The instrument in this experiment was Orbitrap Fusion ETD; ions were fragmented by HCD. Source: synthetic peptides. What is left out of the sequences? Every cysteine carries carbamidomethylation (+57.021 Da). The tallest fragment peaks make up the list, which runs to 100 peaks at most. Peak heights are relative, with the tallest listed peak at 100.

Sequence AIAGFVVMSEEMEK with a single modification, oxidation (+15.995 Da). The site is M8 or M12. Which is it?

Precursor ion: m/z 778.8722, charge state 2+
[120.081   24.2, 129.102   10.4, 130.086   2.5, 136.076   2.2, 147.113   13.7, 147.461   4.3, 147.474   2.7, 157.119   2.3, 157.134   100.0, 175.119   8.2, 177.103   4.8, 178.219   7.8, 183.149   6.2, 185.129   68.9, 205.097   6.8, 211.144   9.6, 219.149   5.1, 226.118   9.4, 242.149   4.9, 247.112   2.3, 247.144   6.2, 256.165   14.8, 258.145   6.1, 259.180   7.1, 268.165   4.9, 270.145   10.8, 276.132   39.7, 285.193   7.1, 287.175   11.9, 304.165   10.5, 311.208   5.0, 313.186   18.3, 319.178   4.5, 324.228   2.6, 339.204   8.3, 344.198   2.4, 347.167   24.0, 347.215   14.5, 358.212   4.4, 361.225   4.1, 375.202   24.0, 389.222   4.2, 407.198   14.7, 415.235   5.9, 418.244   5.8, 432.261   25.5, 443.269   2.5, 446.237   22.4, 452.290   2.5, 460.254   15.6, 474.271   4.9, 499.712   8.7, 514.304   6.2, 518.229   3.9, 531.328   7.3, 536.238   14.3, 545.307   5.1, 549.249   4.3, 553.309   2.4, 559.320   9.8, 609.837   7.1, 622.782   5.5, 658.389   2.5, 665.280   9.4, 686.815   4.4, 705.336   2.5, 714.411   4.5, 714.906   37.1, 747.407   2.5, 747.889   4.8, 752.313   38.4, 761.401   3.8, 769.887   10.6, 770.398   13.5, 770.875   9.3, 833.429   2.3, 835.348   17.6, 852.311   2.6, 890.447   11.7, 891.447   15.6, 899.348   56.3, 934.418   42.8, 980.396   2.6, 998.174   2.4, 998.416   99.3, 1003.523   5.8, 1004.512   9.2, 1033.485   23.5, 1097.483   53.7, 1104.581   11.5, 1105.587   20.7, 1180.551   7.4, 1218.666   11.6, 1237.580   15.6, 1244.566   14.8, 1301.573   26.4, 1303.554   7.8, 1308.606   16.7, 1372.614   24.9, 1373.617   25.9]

Site: M8. Peptide: AIAGFVVM[Oxidation]SEEMEK. The evidence from y3 at 407.198, y4 at 536.238 and y6 at 752.313 fits M8 and not M12.

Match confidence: almost certain, 99%
Identified fragments: 120.081 immonium F, 129.102 y1-H2O, 130.086 y1-NH3, 147.113 y1, 157.134 a2, 177.103 internal GF-CO, 185.129 b2, 205.097 internal GF, 219.149 internal FV-CO, 242.149 internal IAG, 247.112 internal VM[Oxidation], 247.144 internal FV, 256.165 b3, 258.145 y2-H2O, 276.132 internal AGF, 285.193 a4, 313.186 b4, 375.202 internal AGFV, 389.222 internal IAGF, 407.198 y3, 432.261 a5, 460.254 b5, 499.712 y8++, 518.229 y4-H2O, 531.328 a6, 536.238 y4, 549.249 y9++, 559.320 b6, 622.782 y10++, 658.389 b7, 665.280 y5, 686.815 y12++, 752.313 y6, 835.348 y7-CH4SO, 899.348 y7, 934.418 y8-CH4SO, 980.396 y8-H2O, 998.416 y8, 1033.485 y9-CH4SO, 1097.483 y9, 1180.551 y10-CH4SO, 1237.580 y11-CH4SO, 1244.566 y10, 1301.573 y11, 1308.606 y12-CH4SO, 1372.614 y12, 1373.617 y12 isotope
Further peaks fit a co-eluting peptide: GAPIITLGKNWTER [z=2] - 175.119 y1, 226.118 b3, 304.165 y2, 339.204 b4, 452.290 b5, 705.336 y5, 833.429 y6, 890.447 y7, 1003.523 y8, 1104.581 y9